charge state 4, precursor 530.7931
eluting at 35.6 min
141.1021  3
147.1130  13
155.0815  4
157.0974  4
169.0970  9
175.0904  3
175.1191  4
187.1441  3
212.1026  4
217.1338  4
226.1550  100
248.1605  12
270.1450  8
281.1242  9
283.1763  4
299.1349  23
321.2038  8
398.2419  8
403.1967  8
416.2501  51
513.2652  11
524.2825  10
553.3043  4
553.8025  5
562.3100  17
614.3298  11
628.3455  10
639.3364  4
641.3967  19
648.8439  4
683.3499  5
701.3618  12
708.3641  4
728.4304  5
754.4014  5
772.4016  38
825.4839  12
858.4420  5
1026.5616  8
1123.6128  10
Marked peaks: 226.16 -> int(PK) | 416.25 -> y(4) | 772.40 -> b(8) | 299.13 -> int(PGGS) | 641.40 -> y(6) | 562.31 -> y(12) 2+ | 147.11 -> y(1) | 701.36 -> b(7) | 248.16 -> y(2) | 825.48 -> y(8) | 614.33 -> b(6) | 628.35 -> int(PKPFSA) | 524.28 -> int(PKPGGS) | 1123.61 -> y(12) | 169.10 -> int(AP) | 403.20 -> int(PFSA) | 321.20 -> y(6) 2+ | 270.15 -> int(PAT) | 1026.56 -> y(11) | 398.24 -> y(4)-H2O | 553.80 -> y(12)-H2O 2+ isotope | 683.35 -> b(7)-H2O | 728.43 -> y(7) | 212.10 -> int(PGG) | 553.30 -> y(12)-H2O 2+ | 155.08 -> int(GP) | 639.34 -> b(14)-H2O 2+ | 283.18 -> int(GPK) | 141.10 -> int(AP-CO)
Rank 1: SGPKPFSAPKPGGSPSPKPATK - firm, 99%
Modified residues: none; Elemental formula: C96H154N26O28; Precursor error: +0.3 ppm; Share of listed intensity explained: 88%; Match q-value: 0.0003; Residues whose order the peaks leave open: S1-F6, P9-K10, G12-S14, P17-K18, P19-A20

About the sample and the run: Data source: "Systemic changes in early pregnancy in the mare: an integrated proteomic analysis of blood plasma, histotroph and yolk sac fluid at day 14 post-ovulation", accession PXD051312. Organism(s): Equus caballus. The enzyme used for digestion was trypsin. Acquired with HCD fragmentation.